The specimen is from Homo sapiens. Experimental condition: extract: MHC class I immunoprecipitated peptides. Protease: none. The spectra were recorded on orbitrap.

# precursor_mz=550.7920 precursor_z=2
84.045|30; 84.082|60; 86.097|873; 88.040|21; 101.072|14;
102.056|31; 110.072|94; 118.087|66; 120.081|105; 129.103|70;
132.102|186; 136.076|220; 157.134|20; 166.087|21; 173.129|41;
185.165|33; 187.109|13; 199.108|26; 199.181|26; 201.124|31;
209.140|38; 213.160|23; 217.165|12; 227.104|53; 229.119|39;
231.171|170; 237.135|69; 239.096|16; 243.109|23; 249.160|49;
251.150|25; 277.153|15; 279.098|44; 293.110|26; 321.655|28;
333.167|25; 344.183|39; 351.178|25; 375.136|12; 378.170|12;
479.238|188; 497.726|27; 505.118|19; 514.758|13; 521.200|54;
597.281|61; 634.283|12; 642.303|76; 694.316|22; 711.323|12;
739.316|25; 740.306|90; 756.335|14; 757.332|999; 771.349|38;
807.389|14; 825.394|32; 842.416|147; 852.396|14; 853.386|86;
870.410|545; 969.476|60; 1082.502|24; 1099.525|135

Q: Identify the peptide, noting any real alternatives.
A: HVNQYDIVL
Confidence: 99%

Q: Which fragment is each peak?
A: b6 = 757.332, L/I immonium = 86.097, b7 = 870.410, Y immonium = 136.076, b4 = 479.238, y1 = 132.102, y2 = 231.171, a7 = 842.416, H immonium = 110.072, b6-NH3 = 740.306, b7-NH3 = 853.386, b5 = 642.303, b2 = 237.135, b8 = 969.476, internal-NQYD = 521.200, internal-YD = 279.098, internal-DI = 229.119, a2 = 209.140, internal-DI-CO = 201.124, Q-NH3 immonium = 84.045, b5^2 = 321.655, b3-H2O = 333.167, b3 = 351.178, b6-H2O = 739.316, y2-H2O = 213.160, internal-NQ = 243.109, D immonium = 88.040, b7-H2O = 852.396, Q immonium = 101.072

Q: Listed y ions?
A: y1 and y2.

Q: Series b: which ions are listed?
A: b2, b3, b4, b5, b6, b7 and b8.